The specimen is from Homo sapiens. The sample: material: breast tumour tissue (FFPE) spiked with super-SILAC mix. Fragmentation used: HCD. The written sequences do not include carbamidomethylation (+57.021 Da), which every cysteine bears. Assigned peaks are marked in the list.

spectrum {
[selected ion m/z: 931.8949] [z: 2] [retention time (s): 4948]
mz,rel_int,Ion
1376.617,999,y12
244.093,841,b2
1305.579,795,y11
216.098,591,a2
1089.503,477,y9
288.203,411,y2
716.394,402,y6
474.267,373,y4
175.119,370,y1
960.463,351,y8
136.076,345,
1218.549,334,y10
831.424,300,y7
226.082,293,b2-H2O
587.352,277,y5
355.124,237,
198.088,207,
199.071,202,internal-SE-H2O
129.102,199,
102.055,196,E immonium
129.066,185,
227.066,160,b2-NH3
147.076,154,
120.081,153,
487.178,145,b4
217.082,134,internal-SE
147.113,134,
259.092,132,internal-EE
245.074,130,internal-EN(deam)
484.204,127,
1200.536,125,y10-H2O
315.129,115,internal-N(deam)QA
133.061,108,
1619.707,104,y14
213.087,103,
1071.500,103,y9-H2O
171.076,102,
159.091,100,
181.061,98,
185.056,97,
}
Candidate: NEN(deam)QASEEEDELGELR
Confidence: 55%
Next best: NENQ(deam)ASEEEDELGELR (40%)
Localization is not certain.
Protein match: Protein phosphatase 1 regulatory subunit 1B (PPP1R1B, Q9UD71)